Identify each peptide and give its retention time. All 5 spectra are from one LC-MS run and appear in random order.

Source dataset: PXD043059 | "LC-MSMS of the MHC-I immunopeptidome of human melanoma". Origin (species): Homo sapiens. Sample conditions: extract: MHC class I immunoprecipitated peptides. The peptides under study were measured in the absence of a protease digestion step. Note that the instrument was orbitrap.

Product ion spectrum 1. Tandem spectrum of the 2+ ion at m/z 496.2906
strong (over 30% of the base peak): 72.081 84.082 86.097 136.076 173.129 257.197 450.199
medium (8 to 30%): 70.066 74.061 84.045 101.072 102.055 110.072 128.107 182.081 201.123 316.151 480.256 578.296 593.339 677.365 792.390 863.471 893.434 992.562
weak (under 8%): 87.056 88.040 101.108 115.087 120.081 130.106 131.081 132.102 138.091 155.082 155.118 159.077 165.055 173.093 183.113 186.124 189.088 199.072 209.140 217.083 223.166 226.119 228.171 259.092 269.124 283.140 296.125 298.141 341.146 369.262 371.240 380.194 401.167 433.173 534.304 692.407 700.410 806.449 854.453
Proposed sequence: KGNVLAARY
Chance of being right: 0.99
What each peak is: immonium V at 72.081 | immonium K-NH3 at 84.082 | immonium Y at 136.076 | immonium L/I at 86.097 | y8+ at 863.471 | y1+ at 182.081 | y5+ at 593.339 | y4+ at 480.256 | y7+ at 806.449 | y6+ at 692.407 | a1+ at 101.108 | b3-NH3+ at 283.140 | b2+ at 186.124 | immonium N at 87.056
Eluted at 38.0 min

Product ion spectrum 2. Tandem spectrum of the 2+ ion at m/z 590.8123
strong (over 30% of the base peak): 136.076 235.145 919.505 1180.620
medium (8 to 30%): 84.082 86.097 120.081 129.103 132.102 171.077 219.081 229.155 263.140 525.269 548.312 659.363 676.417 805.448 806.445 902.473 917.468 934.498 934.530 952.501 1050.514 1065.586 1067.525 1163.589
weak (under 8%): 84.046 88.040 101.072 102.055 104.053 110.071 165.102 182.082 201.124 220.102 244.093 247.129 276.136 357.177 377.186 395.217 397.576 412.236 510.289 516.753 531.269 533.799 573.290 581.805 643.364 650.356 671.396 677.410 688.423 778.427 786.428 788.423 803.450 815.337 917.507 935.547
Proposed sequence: DMKRKFQDL
Chance of being right: 0.99
What each peak is: prec+ at 1180.620 | b6+ at 806.445 | a2+ at 219.081 | b7+ at 934.498 | y8+ at 1065.586 | immonium L/I at 86.097 | immonium F at 120.081 | b7-NH3+ at 917.468 | immonium K-NH3 at 84.082 | b5+ at 659.363 | b8++ at 525.269 | y7+ at 934.530 | y1+ at 132.102 | y3-H2O+ at 357.177 | y2+ at 247.129 | b8-NH3++ at 516.753 | b6-H2O+ at 788.423 | a1+ at 88.040 | b4+ at 531.269 | y7-NH3+ at 917.507 | immonium M at 104.053 | prec-H2O++ at 581.805 | y6-NH3++ at 395.217 | immonium Q at 101.072 | immonium Q-NH3 at 84.046 | y5+ at 650.356
Eluted at 42.4 min

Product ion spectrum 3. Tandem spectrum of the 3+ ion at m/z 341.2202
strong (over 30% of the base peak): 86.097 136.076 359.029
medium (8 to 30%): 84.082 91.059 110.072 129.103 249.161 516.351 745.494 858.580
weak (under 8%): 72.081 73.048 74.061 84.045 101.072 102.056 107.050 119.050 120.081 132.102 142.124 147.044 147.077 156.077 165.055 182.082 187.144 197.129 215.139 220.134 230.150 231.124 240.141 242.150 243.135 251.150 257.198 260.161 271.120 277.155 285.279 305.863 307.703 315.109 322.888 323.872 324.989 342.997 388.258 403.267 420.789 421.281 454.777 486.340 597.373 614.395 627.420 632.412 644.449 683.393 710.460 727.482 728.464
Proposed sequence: YLTKKKQL
Chance of being right: 0.99
What each peak is: immonium Y at 136.076 | immonium L/I at 86.097 | y6+ at 745.494 | immonium K-NH3 at 84.082 | a2+ at 249.161 | y7+ at 858.580 | y4+ at 516.351 | y5+ at 644.449 | int LT-CO at 187.144 | immonium Q-NH3 at 84.045 | y1+ at 132.102 | immonium T at 74.061 | y6-H2O+ at 727.482 | int TK at 230.150 | y3+ at 388.258 | int KK at 257.198 | int LT at 215.139 | y2-H2O+ at 242.150 | y2-NH3+ at 243.135 | immonium Q at 101.072 | y2+ at 260.161 | y7-H2O++ at 420.789 | int TKKK at 486.340 | y6-NH3+ at 728.464 | b2+ at 277.155 | y5-NH3+ at 627.420 | y7-NH3++ at 421.281 | int LT-H2O at 197.129
Eluted at 18.8 min

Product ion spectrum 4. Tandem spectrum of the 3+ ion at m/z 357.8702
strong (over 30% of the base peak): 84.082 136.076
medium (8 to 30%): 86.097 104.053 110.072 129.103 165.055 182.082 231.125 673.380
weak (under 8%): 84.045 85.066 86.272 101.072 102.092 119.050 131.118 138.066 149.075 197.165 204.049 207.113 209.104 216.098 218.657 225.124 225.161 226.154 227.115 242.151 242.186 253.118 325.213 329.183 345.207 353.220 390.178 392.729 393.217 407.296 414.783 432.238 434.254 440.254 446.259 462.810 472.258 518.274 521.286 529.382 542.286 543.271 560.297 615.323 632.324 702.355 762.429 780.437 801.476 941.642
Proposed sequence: KLQSPKHAY
Chance of being right: 0.99
What each peak is: immonium K-NH3 at 84.082 | immonium Y at 136.076 | y1+ at 182.082 | immonium L/I at 86.097 | immonium H at 110.072 | y6+ at 702.355 | y2+ at 253.118 | y3+ at 390.178 | y5+ at 615.323 | b3-NH3+ at 353.220 | immonium Q at 101.072 | b2-NH3+ at 225.161 | immonium Q-NH3 at 84.045 | b7-H2O+ at 801.476 | y8++ at 472.258 | int PKHA at 434.254 | y4+ at 518.274 | b2+ at 242.186 | b4-NH3+ at 440.254 | int LQS at 329.183
Eluted at 21.2 min

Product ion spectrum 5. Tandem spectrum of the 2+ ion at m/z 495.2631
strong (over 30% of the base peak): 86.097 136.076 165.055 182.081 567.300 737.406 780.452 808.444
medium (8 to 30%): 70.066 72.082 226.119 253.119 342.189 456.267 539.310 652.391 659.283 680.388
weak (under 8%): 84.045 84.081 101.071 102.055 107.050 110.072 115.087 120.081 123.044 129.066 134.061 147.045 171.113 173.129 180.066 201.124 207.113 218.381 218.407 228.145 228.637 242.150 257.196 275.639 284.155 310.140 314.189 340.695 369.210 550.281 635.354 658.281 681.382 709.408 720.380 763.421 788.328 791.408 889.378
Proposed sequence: RANPQLGAY
Chance of being right: 0.99
What each peak is: y1+ at 182.081 | b7+ at 737.406 | b5+ at 567.300 | immonium Y at 136.076 | b8+ at 808.444 | a8+ at 780.452 | immonium L/I at 86.097 | a6+ at 652.391 | b3+ at 342.189 | y2+ at 253.119 | b6+ at 680.388 | int PQ at 226.119 | immonium P at 70.066 | a5+ at 539.310 | int LG at 171.113 | immonium Q-NH3 at 84.045 | int QL at 242.150 | a7+ at 709.408 | int GA at 129.066 | immonium Q at 101.071 | b5++ at 284.155 | b7-NH3+ at 720.380 | y3+ at 310.140 | b6++ at 340.695 | b2+ at 228.145 | b7++ at 369.210 | b5-NH3++ at 275.639
Eluted at 43.2 min